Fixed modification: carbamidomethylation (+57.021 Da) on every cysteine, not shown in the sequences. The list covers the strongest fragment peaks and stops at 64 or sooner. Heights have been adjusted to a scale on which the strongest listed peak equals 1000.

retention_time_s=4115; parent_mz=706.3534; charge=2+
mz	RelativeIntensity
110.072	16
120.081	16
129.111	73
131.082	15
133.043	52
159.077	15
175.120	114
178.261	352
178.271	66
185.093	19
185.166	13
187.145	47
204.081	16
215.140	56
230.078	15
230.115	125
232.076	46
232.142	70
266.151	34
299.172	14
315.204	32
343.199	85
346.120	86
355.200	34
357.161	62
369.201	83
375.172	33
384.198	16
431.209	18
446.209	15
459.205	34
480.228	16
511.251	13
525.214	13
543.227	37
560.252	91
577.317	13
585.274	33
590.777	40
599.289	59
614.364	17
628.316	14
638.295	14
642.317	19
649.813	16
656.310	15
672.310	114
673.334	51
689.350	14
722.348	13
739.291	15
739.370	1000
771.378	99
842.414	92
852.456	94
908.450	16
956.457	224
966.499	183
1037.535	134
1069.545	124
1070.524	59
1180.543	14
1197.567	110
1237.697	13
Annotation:
739.37 → y6
966.50 → y8
1037.54 → y9
175.12 → y1
1197.57 → y10
852.46 → y7
560.25 → b5
346.12 → internal CAN
369.20 → y3
232.14 → y2
357.16 → b3-H2O
599.29 → y10++
215.14 → b2
133.04 → immonium C(cam)
673.33 → b6
187.15 → a2
232.08 → internal CA
543.23 → b5-NH3
459.21 → internal CANI
375.17 → b3
642.32 → y5
204.08 → internal CA-CO
649.81 → y11++
110.07 → immonium H
446.21 → b4
656.31 → b6-NH3
299.17 → internal ANI
722.35 → y6-NH3
Possible peptides:
#1 LTCANIPCIHGR (prob. 0.99)
Cleavages seen: 10 of 11
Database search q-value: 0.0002
Taxon: Rhizobium etli
Residues whose order the peaks leave open: C8-I9

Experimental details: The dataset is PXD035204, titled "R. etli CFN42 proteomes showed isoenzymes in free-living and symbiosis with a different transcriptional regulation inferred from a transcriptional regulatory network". organism=Rhizobium etli CFN 42. Comparative proteomics of Rhizobium etli CFN42 grown free-living for 6 h in ammonium-succinate minimal medium versus bacteroids isolated from Phaseolus vulgaris nodules at 18 days post-inoculation. Protein profiles were used to identify condition-specific isoenzymes and to infer transcriptional regulatory networks for each state. Recorded for this sample: strain: CFN42; material: bacteroids from root nodules; setting: symbiosis with Phaseolus vulgaris; time: 18 days post-inoculation. Digestion: trypsin. The spectra come from LTQ, and fragmentation was by HCD.